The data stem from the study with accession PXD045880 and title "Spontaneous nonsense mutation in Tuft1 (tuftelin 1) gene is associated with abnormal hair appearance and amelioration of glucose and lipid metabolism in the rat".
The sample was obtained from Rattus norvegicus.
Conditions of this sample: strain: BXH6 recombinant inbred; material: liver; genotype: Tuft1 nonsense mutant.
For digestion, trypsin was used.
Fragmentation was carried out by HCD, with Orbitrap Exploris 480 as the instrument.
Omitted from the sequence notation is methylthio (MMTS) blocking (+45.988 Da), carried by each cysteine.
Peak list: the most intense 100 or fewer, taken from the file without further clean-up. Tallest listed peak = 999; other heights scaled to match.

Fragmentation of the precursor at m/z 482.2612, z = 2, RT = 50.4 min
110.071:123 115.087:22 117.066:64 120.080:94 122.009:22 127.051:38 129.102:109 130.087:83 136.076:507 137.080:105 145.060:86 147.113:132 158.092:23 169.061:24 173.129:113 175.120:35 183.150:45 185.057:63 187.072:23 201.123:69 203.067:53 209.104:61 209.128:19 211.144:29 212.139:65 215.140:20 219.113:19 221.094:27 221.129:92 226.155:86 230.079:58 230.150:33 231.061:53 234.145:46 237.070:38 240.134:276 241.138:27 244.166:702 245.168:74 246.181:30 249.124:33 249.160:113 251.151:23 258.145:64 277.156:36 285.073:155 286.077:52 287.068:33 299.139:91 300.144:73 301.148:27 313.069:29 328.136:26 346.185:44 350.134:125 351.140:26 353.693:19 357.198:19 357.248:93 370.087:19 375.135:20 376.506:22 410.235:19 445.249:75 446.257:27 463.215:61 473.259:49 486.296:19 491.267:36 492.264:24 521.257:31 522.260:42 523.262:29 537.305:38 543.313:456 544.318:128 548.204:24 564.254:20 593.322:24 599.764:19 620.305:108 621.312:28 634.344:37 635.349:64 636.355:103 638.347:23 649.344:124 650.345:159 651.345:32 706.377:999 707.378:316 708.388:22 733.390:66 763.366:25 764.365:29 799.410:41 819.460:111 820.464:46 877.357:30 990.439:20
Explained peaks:
y1	147.113
y2	244.166
y3	357.248
y4	486.296
y5	543.313
y6	706.377
y6^2	353.693
y7	819.460
y7^2	410.235
b2	145.060
b3	258.145
y1-H2O	129.102
y1-NH3	130.087
y2-H2O	226.155
b2-H2O	127.051
b3-H2O	240.134
a2	117.066
a3	230.150
precursor-H2O^2	473.259
int(GE-H2O)	169.061
int(SI-CO)	173.129
int(LP-CO)	183.150
int(GE)	187.072
int(SI)	201.123
int(LP)	211.144
int(IY-CO)	249.160
int(IY)	277.156
int(YGE)	350.134
imm. Y	136.076
imm. Y iso1	137.080
b3-H2O iso1	241.138
y2 iso1	245.168
int(YGE) iso1	351.140
y5 iso1	544.318
y6 iso1	707.378
y7 iso1	820.464
Call: GSIYGELPK, probability 0.99
Chemical formula: C44H70N10O14
Monoisotopic mass: 962.5073 Da
Mass error: +0.6 ppm
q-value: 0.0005
Precursor neutral mass: 962.508 Da